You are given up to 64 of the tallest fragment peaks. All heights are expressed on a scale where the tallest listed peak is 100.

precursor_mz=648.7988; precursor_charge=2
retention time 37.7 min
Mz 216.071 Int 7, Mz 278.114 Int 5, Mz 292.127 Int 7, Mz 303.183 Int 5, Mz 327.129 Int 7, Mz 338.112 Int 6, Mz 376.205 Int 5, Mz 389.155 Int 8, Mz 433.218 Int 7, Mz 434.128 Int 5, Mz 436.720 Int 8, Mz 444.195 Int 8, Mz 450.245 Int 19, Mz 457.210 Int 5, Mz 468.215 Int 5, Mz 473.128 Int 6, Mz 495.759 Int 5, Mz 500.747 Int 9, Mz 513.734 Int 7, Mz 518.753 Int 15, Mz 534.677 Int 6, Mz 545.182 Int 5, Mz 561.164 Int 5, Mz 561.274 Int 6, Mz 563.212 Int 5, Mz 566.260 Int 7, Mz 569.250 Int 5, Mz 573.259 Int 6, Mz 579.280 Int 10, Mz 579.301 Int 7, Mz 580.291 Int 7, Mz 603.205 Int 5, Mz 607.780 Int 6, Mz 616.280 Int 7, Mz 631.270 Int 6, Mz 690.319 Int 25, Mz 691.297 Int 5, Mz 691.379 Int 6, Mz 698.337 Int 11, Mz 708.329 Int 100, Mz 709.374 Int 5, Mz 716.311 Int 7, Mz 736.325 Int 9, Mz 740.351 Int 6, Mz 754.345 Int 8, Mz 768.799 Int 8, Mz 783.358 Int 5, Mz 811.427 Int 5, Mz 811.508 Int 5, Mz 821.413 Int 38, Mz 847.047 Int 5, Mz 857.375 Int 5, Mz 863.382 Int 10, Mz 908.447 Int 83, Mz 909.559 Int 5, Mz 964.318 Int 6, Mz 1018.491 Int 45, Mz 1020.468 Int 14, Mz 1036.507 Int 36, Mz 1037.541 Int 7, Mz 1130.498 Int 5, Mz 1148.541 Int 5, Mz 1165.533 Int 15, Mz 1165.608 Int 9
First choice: MEQSLEEFQR
Confidence: 0.99
Explained intensity: 58%; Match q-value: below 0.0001; Precursor neutral mass: 1295.583 Da; Residues the ladder does not order: Q9-R10
Explained peaks:
303.183,y_2 +QR
450.245,y_3 +F
579.280,y_4 +E
708.329,y_5 +E
821.413,y_6 +L
908.447,y_7 +S
1036.507,y_8 +Q
518.753,y_8++
1165.533,y_9 +E
389.155,b_3 +MEQ
433.218,y_3-NH3
561.274,y_4-H2O
690.319,y_5-H2O
691.297,y_5-NH3
1018.491,y_8-H2O
1148.541,y_9-NH3

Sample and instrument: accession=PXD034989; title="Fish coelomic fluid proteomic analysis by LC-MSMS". The enzyme used for digestion was trypsin. Data were collected on timsTOF Pro.